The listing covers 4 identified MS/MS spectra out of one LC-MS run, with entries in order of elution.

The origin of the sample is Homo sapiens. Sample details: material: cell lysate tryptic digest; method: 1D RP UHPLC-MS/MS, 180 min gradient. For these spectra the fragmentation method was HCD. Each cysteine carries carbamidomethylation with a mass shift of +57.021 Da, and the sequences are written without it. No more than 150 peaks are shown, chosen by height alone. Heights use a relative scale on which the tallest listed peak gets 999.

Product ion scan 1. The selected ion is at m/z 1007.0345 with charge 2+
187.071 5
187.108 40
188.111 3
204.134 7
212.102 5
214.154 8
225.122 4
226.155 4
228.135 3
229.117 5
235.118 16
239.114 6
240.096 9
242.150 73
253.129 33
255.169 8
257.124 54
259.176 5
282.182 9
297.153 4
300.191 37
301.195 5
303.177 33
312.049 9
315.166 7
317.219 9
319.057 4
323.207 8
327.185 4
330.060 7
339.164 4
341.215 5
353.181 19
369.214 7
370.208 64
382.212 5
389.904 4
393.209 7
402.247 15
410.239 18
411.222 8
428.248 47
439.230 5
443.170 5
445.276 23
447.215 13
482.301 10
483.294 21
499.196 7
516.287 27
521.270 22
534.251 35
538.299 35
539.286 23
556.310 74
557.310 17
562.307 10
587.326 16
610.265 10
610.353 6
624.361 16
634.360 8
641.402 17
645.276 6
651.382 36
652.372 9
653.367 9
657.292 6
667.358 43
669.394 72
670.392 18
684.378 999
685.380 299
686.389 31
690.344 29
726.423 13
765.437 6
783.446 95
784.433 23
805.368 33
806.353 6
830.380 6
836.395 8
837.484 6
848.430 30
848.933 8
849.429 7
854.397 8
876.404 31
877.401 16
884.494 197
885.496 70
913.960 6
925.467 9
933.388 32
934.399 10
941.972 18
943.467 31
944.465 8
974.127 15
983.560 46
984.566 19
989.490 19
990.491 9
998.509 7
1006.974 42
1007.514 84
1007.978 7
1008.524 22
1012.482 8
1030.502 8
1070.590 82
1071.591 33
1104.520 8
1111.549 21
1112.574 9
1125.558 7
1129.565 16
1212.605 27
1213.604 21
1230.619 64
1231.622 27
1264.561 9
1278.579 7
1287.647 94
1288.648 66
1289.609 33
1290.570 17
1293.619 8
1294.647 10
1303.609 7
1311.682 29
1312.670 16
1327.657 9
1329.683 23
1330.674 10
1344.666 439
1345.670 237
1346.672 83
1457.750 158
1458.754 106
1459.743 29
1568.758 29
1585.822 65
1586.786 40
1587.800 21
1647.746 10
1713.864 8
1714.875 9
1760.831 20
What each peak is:
303.18,y2 +QR
402.25,y3 +V
516.29,y4 +N
587.33,y5 +A
684.38,y6 +P
884.49,y8 +TV
983.56,y9 +V
1070.59,y10 +S
1287.65,y12 +GC
1344.67,y13 +G
1457.75,y14 +I
1585.82,y15 +Q
1713.86,y16 +Q
187.11,b2 +SV
300.19,b3 +L
428.25,b4 +Q
556.31,b5 +Q
669.39,b6 +I
726.42,b7 +G
783.45,b8 +G
943.47,b9 +C
1030.50,b10 +S
1129.57,b11 +V
1230.62,b12 +T
1329.68,b13 +V
667.36,y6-NH3
1327.66,y13-NH3
848.43,y16-H2O++
282.18,b3-H2O
410.24,b4-H2O
411.22,b4-NH3
538.30,b5-H2O
539.29,b5-NH3
651.38,b6-H2O
652.37,b6-NH3
925.47,b9-H2O
1012.48,b10-H2O
1111.55,b11-H2O
1212.61,b12-H2O
1311.68,b13-H2O
641.40,a6
998.51,prec-NH3++
214.15,internal-LQ-CO
228.14,internal-VQ
242.15,internal-LQ
257.12,internal-QQ
369.21,internal-TVPA
370.21,internal-LQQ
483.29,internal-LQQI
188.11,b2 iso1
301.20,b3 iso1
557.31,b5 iso1
670.39,b6 iso1
685.38,y6 iso1
686.39,y6 iso2
848.93,y16-H2O++ iso1
849.43,y16-H2O++ iso2
885.50,y8 iso1
944.47,b9 iso1
984.57,y9 iso1
1071.59,y10 iso1
1213.60,b12-H2O iso1
1231.62,b12 iso1
1288.65,y12 iso1
1345.67,y13 iso1
1346.67,y13 iso2
1458.75,y14 iso1
1714.88,y16 iso1
Possible peptides:
#1 SVLQQIGGCSVTVPANVQR (99%)
Share of listed intensity explained: 79% | Backbone bonds with an ion: 16 of 18

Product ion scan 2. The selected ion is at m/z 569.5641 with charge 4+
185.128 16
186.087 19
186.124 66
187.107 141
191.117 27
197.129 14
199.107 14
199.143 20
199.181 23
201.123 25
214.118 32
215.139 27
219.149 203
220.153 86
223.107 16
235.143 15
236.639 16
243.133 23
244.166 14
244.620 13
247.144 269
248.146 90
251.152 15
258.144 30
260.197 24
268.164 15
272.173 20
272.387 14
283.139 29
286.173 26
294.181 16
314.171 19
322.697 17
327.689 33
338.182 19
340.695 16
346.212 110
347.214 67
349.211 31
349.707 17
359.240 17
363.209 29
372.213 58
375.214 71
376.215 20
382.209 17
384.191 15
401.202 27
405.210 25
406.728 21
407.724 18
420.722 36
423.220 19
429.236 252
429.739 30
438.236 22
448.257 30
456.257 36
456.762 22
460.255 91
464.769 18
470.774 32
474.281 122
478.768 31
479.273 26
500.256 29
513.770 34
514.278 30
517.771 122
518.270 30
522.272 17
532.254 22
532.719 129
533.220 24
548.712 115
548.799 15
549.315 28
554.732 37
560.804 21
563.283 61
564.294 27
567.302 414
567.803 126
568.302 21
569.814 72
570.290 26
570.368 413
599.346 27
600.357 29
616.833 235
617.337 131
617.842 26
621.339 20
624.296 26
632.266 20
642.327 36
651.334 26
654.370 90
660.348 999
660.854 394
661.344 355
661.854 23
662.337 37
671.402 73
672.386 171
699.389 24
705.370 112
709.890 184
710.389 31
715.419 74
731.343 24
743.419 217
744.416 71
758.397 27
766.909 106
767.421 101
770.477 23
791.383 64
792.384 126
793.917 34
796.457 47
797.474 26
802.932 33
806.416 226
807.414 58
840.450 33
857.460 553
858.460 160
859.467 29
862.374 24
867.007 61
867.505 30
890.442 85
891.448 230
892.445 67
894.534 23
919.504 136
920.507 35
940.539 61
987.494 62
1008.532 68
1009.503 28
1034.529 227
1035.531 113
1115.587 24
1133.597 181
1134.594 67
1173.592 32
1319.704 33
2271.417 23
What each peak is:
705.37,y5
806.42,y6 +T
919.50,y7 +L
460.26,y7++
1034.53,y8 +D
517.77,y8++
1133.60,y9 +V
567.30,y9++
616.83,y10++ +V
1319.70,y11 +S
660.35,y11++
709.89,y12++ +V
766.91,y13++ +N
375.21,b3 +AFR
474.28,b4 +V
286.17,b5++ +P
672.39,b6 +T
743.42,b7 +A
372.21,b7++
857.46,b8 +N
429.24,b8++
478.77,b9++ +V
258.14,y2-H2O
1115.59,y9-H2O
758.40,y13-NH3++
793.92,y14-NH3++
654.37,b6-H2O
327.69,b6-H2O++
363.21,b7-H2O++
420.72,b8-NH3++
513.77,b10-NH3++
191.12,a2
186.09,internal-AN
186.12,internal-NV-CO
187.11,internal-VS
197.13,internal-VP
199.11,internal-PT
199.14,internal-VV
214.12,internal-NV
215.14,internal-LT
243.13,internal-LE
314.17,internal-VVD
384.19,internal-PTAN
401.20,internal-SVVD
570.29,internal-PTANVS
376.22,b3 iso1
429.74,b8++ iso1
479.27,b9++ iso1
518.27,y8++ iso1
567.80,y9++ iso1
568.30,y9++ iso2
617.34,y10++ iso1
617.84,y10++ iso2
660.85,y11++ iso1
710.39,y12++ iso1
744.42,b7 iso1
807.41,y6 iso1
858.46,b8 iso1
859.47,b8 iso2
920.51,y7 iso1
1035.53,y8 iso1
1134.59,y9 iso1
Possible peptides:
#1 AFRVPTANVSVVDLTCRLEK (99%)
Share of listed intensity explained: 60% | Backbone bonds with an ion: 13 of 19

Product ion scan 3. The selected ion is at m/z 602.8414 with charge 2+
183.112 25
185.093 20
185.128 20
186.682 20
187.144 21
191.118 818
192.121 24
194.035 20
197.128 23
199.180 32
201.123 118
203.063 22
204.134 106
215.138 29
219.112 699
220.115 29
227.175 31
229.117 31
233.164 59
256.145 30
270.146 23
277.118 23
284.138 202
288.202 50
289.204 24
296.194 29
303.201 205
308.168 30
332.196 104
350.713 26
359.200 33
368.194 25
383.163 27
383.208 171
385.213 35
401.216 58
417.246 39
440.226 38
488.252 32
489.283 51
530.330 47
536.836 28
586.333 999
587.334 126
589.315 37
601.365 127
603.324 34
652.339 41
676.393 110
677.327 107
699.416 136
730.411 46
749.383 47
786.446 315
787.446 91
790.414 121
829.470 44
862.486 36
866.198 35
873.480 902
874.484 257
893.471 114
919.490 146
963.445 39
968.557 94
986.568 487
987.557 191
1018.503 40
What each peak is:
204.13,y2 +GK
303.20,y3 +V
489.28,y4 +W
586.33,y5 +P
699.42,y6 +L
786.45,y7 +S
873.48,y8 +S
986.57,y9 +L
219.11,b2 +AF
332.20,b3 +L
385.21,y7-NH3++
968.56,y9-H2O
401.22,b4-H2O
488.25,b5-H2O
191.12,a2
183.11,internal-LS-H2O
201.12,internal-LS
256.15,internal-PW-CO
284.14,internal-PW
383.21,internal-PWV
440.23,internal-PWVG
192.12,a2 iso1
220.12,b2 iso1
587.33,y5 iso1
787.45,y7 iso1
874.48,y8 iso1
Possible peptides:
#1 AFLSSLPWVGK (99%)
Share of listed intensity explained: 75% | Backbone bonds with an ion: 8 of 10

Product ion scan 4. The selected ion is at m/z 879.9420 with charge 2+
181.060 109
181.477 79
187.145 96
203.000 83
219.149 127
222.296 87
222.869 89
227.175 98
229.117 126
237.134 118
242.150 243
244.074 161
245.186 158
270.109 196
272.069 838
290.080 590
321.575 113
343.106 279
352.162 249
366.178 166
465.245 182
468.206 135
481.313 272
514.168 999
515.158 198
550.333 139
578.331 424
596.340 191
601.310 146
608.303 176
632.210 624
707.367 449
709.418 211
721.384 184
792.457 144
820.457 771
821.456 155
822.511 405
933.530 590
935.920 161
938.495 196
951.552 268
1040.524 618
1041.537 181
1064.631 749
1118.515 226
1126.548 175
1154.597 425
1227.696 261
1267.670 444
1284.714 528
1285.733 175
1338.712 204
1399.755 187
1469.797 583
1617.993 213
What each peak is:
245.19,y2 +LL
481.31,y4 +HV
596.34,y5 +D
709.42,y6 +L
822.51,y7 +L
951.55,y8 +E
1064.63,y9 +L
1227.70,y10 +Y
1284.71,y11 +G
1469.80,y13 +AN
290.08,b2 +EC
227.18,y2-H2O
578.33,y5-H2O
933.53,y8-H2O
272.07,b2-H2O
343.11,b3-H2O
514.17,b5-H2O
515.16,b5-NH3
229.12,internal-LD
237.13,internal-HV
352.16,internal-DHV
366.18,internal-LDH
465.25,internal-LDHV
Possible peptides:
#1 ECANGYLELLDHVLL (99%)
Share of listed intensity explained: 53% | Backbone bonds with an ion: 10 of 14